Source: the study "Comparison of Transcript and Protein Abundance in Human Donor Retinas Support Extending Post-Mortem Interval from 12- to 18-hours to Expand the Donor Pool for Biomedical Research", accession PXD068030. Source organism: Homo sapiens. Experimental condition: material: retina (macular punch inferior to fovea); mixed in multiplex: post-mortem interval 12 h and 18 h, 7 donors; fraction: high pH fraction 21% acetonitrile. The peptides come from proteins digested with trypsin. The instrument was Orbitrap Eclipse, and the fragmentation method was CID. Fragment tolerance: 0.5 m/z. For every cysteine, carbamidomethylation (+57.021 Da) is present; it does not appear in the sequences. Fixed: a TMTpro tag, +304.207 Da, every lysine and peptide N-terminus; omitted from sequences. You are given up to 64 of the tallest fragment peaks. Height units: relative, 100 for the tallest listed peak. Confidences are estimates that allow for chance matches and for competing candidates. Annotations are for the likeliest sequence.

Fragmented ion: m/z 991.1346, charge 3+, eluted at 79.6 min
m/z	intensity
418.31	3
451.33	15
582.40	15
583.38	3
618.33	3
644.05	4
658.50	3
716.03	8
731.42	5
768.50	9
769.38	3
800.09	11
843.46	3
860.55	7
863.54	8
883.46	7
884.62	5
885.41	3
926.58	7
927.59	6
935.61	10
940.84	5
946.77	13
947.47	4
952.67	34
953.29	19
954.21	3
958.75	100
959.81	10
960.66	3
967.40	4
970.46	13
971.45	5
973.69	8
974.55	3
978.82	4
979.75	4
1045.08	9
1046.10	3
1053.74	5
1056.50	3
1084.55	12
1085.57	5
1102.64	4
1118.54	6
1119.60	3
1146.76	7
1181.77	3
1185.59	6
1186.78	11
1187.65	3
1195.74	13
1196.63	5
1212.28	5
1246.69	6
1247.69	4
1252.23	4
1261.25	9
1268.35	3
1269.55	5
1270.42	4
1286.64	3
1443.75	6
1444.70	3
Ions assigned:
- y1 +K, 451.33
- y2 +M, 582.40
- y3 +W, 768.50
- y4 +D, 883.46
- y5 +S, 970.46
- y6 +N, 1084.55
- y7 +T, 1185.59
- y8 +T, 1286.64
- y10^2+ +GS, 716.03
- y12^2+ +S[Phospho]Q, 863.54
- y15^2+ +EEQ, 1056.50
- b1 +I, 418.31
- b3 +AE, 618.33
- b4 +L, 731.42
- b5 +E, 860.55
- b7 +EE, 1118.54
- b8 +Q, 1246.69
- b11^2+ +S[Phospho]QG, 800.09
- b16^2+, 1045.08
- b17^2+ +D, 1102.64
- b18^2+ +W, 1195.74
- b19^2+ +M, 1261.25
- b10-H3PO4, 1443.75
- b14-H2O^2+, 935.61
- b15-H3PO4^2+, 952.67
- b17-H3PO4^2+, 1053.74
- b18-H3PO4^2+, 1146.76
- b18-H2O^2+, 1186.78
- b19-H3PO4^2+, 1212.28
- parent-H3PO4^3+, 958.75
- y2 M+1, 583.38
- y3 M+1, 769.38
- y4 M+1, 884.62
- y6 M+1, 1085.57
- b7 M+1, 1119.60
- b8 M+1, 1247.69
- b10-H3PO4 M+1, 1444.70
Ranking:
- IAELEEEQS[Phospho]QGSTTNSDWMK (fair, 75%)
- IAELEEEQSQGS[Phospho]TTNSDWMK (speculative, 20%)
Source protein: Microtubule-associated protein 1B (MAP1B, P46821)
Residues: 328-347
Observed mass: 2970.382 Da